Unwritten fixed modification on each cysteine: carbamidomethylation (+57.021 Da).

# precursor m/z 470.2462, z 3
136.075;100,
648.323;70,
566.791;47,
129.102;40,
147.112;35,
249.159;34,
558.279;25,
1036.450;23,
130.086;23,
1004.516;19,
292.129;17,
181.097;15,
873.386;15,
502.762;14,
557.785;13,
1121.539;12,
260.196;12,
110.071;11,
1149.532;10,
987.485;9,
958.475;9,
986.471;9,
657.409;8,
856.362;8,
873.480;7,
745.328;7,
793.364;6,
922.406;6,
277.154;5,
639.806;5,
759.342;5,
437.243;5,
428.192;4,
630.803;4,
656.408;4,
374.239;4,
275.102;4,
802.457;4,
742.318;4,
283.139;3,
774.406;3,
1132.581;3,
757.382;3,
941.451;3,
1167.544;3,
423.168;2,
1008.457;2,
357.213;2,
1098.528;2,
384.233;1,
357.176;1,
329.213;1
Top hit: IYQMVRDENLK
Estimated confidence: near certain
PTMs: none
Formula: C61H101N17O19S
Mass error: -0.9 ppm
Share of listed intensity explained: 76%
Bonds covered: 8 of 10
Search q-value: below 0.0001
Organism: Homo sapiens
Neutral mass: 1407.717 Da
Peak identities: 129.10 = y_1-H2O, 130.09 = y_1-NH3, 136.08 = immonium Y, 147.11 = y_1, 249.16 = a_2, 260.20 = y_2, 277.15 = b_2, 292.13 = internal-YQ, 357.18 = internal-ENL, 357.21 = y_3-NH3, 374.24 = y_3, 423.17 = internal-YQM, 437.24 = y_7++, 502.76 = y_8++, 557.79 = y_9-H2O++, 558.28 = y_9-NH3++, 566.79 = y_9++, 639.81 = y_10-NH3++, 648.32 = y_10++, 757.38 = y_6-NH3, 774.41 = y_6, 873.48 = y_7, 987.49 = y_8-NH3, 1004.52 = y_8, 1121.54 = a_9, 1132.58 = y_9, 1149.53 = b_9

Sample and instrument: Source organism: Homo sapiens. TurboID streptavidin pull-down gel bands; reduction, alkylation, in-gel trypsin digestion. Proteolysis: trypsin. Fragmentation by HCD.